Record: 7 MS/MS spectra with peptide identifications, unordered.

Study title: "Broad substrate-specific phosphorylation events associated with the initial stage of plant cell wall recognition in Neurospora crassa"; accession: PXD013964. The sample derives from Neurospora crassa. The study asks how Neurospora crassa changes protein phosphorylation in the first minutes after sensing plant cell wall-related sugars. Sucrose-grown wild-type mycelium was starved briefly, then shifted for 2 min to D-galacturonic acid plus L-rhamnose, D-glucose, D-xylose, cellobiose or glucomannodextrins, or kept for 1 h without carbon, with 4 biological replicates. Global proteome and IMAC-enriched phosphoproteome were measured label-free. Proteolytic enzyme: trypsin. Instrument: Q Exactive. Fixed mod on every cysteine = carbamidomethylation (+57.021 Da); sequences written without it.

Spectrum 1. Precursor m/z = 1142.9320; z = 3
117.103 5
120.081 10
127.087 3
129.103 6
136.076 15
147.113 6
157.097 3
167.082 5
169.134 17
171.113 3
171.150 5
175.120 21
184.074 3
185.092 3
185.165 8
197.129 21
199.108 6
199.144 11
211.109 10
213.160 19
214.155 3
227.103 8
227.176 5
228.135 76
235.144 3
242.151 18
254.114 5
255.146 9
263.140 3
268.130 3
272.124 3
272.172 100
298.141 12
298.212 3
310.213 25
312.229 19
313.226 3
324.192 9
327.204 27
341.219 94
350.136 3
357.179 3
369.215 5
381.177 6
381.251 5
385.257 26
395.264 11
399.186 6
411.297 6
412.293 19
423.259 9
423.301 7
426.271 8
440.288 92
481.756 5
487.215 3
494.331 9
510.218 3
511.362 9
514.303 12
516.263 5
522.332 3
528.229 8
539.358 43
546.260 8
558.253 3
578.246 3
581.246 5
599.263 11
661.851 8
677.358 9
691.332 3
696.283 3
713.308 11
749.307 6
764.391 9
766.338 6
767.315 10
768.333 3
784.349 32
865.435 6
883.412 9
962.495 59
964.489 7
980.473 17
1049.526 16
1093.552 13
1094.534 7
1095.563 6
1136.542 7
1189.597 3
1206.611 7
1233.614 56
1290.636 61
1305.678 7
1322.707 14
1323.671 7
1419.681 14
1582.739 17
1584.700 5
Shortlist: {"VQLVVPEATEANAPVLLVYEGPSSPTSYEIPR with an M+1 precursor": "98%"}
Formula: C155H245N37O50
Calculated monoisotopic mass: 3424.7766 Da
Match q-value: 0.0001
Residues whose order the peaks leave open: V1-Q2, P6-A13, P14-V18, P22-S23
Peak identities: immonium Y at 136.076, int PS-CO at 157.097, int PS-H2O at 167.082, int VP-CO at 169.134, int PT-CO at 171.113, int VV-CO at 171.150, y1 at 175.120, int PS at 185.092, int LV-CO at 185.165, int VP at 197.129, int PT at 199.108, int VV at 199.144, b2-NH3 at 211.109, int LV at 213.160, int QL-CO at 214.155, int PE at 227.103, int LL at 227.176, b2 at 228.135, int VY-CO at 235.144, int QL at 242.151, int PSS-H2O at 254.114, y2-NH3 at 255.146, int VY at 263.140, int PSS at 272.124, y2 at 272.172, int PEA at 298.141, int PVL at 310.213, int LVV at 312.229, a3 at 313.226, b3-NH3 at 324.192, b3 at 341.219, int YEG at 350.136, int APVL at 381.251, y3 at 385.257, int PEAT at 399.186, a4 at 412.293, b4-NH3 at 423.259, int PVLL at 423.301, b4 at 440.288, y8++ at 481.756, a5 at 511.362, y4 at 514.303, y9-H2O++ at 516.263, b5-NH3 at 522.332, int PEATE at 528.229, b5 at 539.358, int PTSYE at 578.246, y5 at 677.358, int PTSYEI at 691.332, y6 at 764.391, y7 at 865.435, y8 at 962.495, y9 at 1049.526, y11 at 1233.614, y12 at 1290.636, b13-NH3 at 1305.678, b13 at 1322.707, y13 at 1419.681, y14 at 1582.739

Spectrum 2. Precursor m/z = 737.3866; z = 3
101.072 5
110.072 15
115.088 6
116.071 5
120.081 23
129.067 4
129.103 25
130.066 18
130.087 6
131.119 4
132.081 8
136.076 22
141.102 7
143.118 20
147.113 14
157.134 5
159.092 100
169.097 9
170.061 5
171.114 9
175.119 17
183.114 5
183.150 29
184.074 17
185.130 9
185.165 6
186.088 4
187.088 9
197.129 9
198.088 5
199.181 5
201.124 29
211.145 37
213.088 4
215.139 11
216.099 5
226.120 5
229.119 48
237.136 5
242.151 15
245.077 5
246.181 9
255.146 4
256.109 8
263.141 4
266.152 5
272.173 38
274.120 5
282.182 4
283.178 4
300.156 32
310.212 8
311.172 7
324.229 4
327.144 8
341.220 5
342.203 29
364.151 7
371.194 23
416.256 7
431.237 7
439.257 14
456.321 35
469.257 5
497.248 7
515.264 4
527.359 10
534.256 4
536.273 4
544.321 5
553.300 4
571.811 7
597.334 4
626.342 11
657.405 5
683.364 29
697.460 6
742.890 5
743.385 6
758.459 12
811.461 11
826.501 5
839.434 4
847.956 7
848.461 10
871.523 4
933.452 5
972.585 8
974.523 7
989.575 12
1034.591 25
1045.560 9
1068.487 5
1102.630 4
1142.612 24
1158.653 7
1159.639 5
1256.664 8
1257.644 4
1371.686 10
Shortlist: {"GIWSAPLIDNPAYKGPWAPR with an M+1 precursor": "95%"}
Formula: C105H153N27O26
Calculated monoisotopic mass: 2208.1480 Da
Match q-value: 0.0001
Residues whose order the peaks leave open: G1-I2, W3-A5, P6-L7, P16-A18
Peak identities: immonium Y at 136.076, a2 at 143.118, immonium W at 159.092, b2 at 171.114, y1 at 175.119, y2-NH3 at 255.146, y2 at 272.173, int APL at 282.182, int KGP at 283.178, int PLI at 324.229, int LID at 342.203, int PLID at 439.257, int KGPW at 469.257, b5-H2O at 497.248, b5 at 515.264, int PLIDN at 553.300, y10++ at 571.811, y5 at 626.342, y6 at 683.364, y13++ at 742.890, y13++ iso1 at 743.385, y7 at 811.461, y15++ at 847.956, y15++ iso1 at 848.461, y8 at 974.523, y9 at 1045.560, y10 at 1142.612, y11 at 1256.664, y12 at 1371.686

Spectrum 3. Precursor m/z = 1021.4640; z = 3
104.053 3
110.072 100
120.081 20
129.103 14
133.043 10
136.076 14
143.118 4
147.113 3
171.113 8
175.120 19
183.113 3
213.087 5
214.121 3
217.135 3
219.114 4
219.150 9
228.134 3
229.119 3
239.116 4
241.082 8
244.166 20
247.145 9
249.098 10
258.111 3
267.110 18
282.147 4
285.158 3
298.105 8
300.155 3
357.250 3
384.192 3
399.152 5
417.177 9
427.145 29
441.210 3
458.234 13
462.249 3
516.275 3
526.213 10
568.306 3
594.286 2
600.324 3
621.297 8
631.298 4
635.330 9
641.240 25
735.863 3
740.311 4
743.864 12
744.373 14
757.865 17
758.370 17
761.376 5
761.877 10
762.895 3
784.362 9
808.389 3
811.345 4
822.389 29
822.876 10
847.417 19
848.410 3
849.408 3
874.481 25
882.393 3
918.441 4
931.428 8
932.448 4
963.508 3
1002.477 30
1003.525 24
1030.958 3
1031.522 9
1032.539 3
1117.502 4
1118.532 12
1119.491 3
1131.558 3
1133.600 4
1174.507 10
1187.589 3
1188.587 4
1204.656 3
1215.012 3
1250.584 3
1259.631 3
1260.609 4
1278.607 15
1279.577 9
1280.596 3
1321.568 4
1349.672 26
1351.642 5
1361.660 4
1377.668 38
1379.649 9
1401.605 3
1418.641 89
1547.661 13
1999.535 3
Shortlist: {"VFMTRPDALSCVHEPFGDAFYYGPER with an M+1 precursor": "99%"}
Formula: C139H197N35O40S2
Calculated monoisotopic mass: 3060.3898 Da
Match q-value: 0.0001
Residues whose order the peaks leave open: V1-F2, M3-R5, P6-D7, S10-C11, G23-P24
Peak identities: immonium M at 104.053, immonium H at 110.072, immonium F at 120.081, immonium C(cam) at 133.043, immonium Y at 136.076, y1 at 175.120, int PD at 213.087, int AF at 219.114, a2 at 219.150, int HE-CO at 239.116, b2 at 247.145, int HE-H2O at 249.098, int HE at 267.110, int DAL at 300.155, y3-NH3 at 384.192, int PFGD at 417.177, y4-NH3 at 441.210, y4 at 458.234, b9++ at 516.275, y5 at 621.297, b11-NH3++ at 631.298, b5 at 635.330, b13++ at 757.865, b13++ iso1 at 758.370, y6 at 784.362, b14++ at 822.389, b7 at 847.417, b8 at 918.441, y7 at 931.428, y8 at 1002.477, b9 at 1031.522, y9 at 1117.502, y10 at 1174.507, b11-H2O at 1260.609, b11 at 1278.607, y11 at 1321.568, a12 at 1349.672, b12 at 1377.668, b24++ at 1379.649, y12-NH3 at 1401.605, y12 at 1418.641, y13 at 1547.661

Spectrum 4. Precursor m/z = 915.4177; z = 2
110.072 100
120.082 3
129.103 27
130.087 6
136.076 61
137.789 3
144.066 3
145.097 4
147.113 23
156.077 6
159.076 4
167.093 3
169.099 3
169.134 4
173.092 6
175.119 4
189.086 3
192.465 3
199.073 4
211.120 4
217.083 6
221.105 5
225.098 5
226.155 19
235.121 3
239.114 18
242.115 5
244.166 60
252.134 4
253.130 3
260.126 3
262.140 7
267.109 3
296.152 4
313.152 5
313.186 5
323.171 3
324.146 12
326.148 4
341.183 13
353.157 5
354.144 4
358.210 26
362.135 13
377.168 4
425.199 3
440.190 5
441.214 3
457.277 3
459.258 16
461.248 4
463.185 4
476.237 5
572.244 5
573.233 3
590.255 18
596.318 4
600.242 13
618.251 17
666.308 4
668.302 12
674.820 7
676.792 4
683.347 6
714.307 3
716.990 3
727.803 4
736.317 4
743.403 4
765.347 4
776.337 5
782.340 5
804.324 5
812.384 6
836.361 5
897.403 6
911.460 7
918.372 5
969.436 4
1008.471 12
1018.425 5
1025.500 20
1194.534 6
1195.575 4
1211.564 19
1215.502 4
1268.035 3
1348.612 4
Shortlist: {"DTYTHWNVESHTNPK with an M+1 precursor": "99%"}
Formula: C80H113N23O27
Calculated monoisotopic mass: 1827.8176 Da
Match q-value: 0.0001
Residues whose order the peaks leave open: D1-T2, Y3-T4
Peak identities: immonium H at 110.072, y1-H2O at 129.103, y1-NH3 at 130.087, immonium Y at 136.076, y1 at 147.113, a2 at 189.086, b2-H2O at 199.073, int TH-CO at 211.120, b2 at 217.083, int TH-H2O at 221.105, int SH at 225.098, y2-H2O at 226.155, int TH at 239.114, y2 at 244.166, int HW-CO at 296.152, int TNP at 313.152, int HW at 324.146, int SHT at 326.148, y3-NH3 at 341.183, int HTN at 353.157, int ESH at 354.144, y3 at 358.210, b3-H2O at 362.135, int SHTN at 440.190, y4 at 459.258, b4-H2O at 463.185, a5 at 590.255, y5 at 596.318, b5-H2O at 600.242, b5 at 618.251, y6-NH3 at 666.308, y11++ at 674.820, b11-H2O++ at 676.792, y6 at 683.347, b12-NH3++ at 727.803, b12++ at 736.317, a6 at 776.337, b6 at 804.324, y7 at 812.384, y8 at 911.460, b7 at 918.372, y9-NH3 at 1008.471, y9 at 1025.500, y10-NH3 at 1194.534, y10 at 1211.564, b10-H2O at 1215.502

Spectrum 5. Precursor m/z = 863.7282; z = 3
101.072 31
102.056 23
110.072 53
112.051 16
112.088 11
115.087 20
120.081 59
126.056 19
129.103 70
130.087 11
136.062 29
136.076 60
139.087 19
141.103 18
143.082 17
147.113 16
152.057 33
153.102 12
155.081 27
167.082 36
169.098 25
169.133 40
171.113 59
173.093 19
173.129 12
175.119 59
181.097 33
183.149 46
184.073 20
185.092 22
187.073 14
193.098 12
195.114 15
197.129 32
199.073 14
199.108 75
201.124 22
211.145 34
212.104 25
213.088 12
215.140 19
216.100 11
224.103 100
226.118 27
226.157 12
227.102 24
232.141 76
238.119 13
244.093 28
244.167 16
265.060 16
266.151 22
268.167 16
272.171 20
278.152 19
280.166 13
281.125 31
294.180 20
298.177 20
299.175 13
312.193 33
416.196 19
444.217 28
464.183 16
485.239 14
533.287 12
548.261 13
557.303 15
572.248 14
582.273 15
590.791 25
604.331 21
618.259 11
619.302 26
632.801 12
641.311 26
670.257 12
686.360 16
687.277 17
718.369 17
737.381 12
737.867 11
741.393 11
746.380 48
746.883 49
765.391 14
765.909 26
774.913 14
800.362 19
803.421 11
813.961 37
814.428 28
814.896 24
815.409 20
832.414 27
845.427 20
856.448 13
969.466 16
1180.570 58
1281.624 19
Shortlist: {"S[+79.9663]PGGYQDIPTPITPNHNVAMNQR with an M+2 precursor": "98%"}
Formula: C107H168N33O38PS
Calculated monoisotopic mass: 2586.1686 Da
Residues whose order the peaks leave open: S1-P2, G3-I8, P9-T10, P11-I12, P14-N15, M20-Q22
Peak identities: immonium Q at 101.072, immonium H at 110.072, immonium R-NH3 at 112.088, immonium Y at 136.076, b2-H3PO4 at 167.082, y1 at 175.119, int PGG at 212.104, b3-H3PO4 at 224.103, b2 at 265.060, b4-H3PO4 at 281.125, int IPT-H2O at 294.180, int IPT at 312.193, int NVAM at 416.196, y8++ at 485.239, y4 at 548.261, b6-H3PO4 at 572.248, y10-NH3++ at 582.273, y10++ at 590.791, y5 at 619.302, y11-NH3++ at 632.801, y11++ at 641.311, b7-H3PO4 at 687.277, y6 at 718.369, y13-H2O++ at 737.381, y13-NH3++ at 737.867, y13++ at 746.380, y13++ iso1 at 746.883, b8-H3PO4 at 800.362, y7 at 832.414, y15++ at 845.427, y8 at 969.466, y10 at 1180.570, y11 at 1281.624

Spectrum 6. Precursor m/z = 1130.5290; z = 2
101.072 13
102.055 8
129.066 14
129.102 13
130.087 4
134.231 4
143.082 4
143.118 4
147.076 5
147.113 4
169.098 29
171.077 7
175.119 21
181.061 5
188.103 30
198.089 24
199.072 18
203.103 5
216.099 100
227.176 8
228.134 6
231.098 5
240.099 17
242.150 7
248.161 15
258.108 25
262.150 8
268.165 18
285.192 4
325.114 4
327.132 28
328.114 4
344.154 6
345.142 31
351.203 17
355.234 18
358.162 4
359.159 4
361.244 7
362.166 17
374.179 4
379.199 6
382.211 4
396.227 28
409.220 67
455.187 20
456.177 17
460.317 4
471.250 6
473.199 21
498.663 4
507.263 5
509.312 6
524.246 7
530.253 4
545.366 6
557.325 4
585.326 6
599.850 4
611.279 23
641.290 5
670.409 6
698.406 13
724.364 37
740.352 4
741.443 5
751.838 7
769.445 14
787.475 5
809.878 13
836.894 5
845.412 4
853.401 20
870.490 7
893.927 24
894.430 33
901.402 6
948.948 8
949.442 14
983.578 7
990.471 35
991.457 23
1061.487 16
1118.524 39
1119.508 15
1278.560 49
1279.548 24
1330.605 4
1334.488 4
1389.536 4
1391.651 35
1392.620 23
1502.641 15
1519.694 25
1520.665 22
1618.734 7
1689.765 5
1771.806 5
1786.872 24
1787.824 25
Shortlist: {"NTEQPAVQLCGAHELSDFSR with an M+1 precursor": "99%"}
Formula: C94H147N29O34S
Calculated monoisotopic mass: 2258.0386 Da
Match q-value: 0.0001
Residues whose order the peaks leave open: N1-T2
Peak identities: immonium Q at 101.072, immonium E at 102.055, int GA at 129.066, int PA at 169.098, y1 at 175.119, a2 at 188.103, b2-H2O at 198.089, b2-NH3 at 199.072, int TE-CO at 203.103, b2 at 216.099, int VQ at 228.134, int TE at 231.098, int EQ-H2O at 240.099, int QL at 242.150, int EQ at 258.108, y2 at 262.150, int PAV at 268.165, b3-H2O at 327.132, b3-NH3 at 328.114, b3 at 345.142, int TEQ at 359.159, int QPAV at 396.227, y3 at 409.220, b4-H2O at 455.187, b4-NH3 at 456.177, b4 at 473.199, int PAVQL at 509.312, y4 at 524.246, y5 at 611.279, b6 at 641.290, y6 at 724.364, b7 at 740.352, y13-NH3++ at 751.838, y14++ at 809.878, y15-NH3++ at 836.894, y15++ at 845.412, y7 at 853.401, y16++ at 893.927, y16++ iso1 at 894.430, y17-H2O++ at 948.948, y17-NH3++ at 949.442, y8 at 990.471, y9 at 1061.487, y10 at 1118.524, y11 at 1278.560, y12 at 1391.651, y13-NH3 at 1502.641, y13 at 1519.694, y14 at 1618.734, y16 at 1786.872

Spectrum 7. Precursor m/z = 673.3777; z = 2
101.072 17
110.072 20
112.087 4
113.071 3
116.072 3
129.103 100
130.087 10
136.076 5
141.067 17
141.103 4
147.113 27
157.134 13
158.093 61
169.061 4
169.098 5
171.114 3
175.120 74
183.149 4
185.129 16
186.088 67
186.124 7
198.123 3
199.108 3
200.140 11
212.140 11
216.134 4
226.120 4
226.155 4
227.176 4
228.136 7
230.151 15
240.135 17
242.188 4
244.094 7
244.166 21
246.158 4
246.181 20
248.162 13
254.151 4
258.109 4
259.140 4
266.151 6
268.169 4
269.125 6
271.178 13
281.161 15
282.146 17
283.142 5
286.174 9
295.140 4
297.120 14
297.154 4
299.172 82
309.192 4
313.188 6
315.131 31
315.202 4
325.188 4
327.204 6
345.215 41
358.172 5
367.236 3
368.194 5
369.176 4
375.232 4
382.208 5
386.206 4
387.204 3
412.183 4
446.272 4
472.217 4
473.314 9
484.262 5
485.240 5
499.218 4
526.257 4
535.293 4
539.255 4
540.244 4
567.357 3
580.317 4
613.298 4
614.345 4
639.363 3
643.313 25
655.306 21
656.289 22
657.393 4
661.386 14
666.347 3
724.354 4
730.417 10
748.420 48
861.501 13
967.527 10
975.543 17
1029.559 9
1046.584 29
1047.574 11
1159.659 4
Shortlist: {"NALANISSTKPTK with an M+1 precursor": "99%"}
Formula: C57H101N17O20
Calculated monoisotopic mass: 1343.7409 Da
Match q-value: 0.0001
Residues whose order the peaks leave open: N1-A2, S8-T9
Peak identities: y1-H2O at 129.103, y1-NH3 at 130.087, y1 at 147.113, int AL-CO at 157.134, a2 at 158.093, b2-NH3 at 169.061, int PT-CO at 171.114, int AL at 185.129, b2 at 186.088, int PT at 199.108, int NI-CO at 200.140, int KP at 226.155, int NI at 228.136, y2-H2O at 230.151, y2 at 248.162, a3 at 271.178, b3-H2O at 281.161, b3-NH3 at 282.146, b3 at 299.172, y3-H2O at 327.204, y3 at 345.215, int ANIS at 386.206, y4 at 473.314, b6-NH3 at 580.317, y6 at 661.386, b7-H2O at 666.347, y7-H2O at 730.417, y7 at 748.420, y8 at 861.501, y9 at 975.543, y10-NH3 at 1029.559, y10 at 1046.584, y11 at 1159.659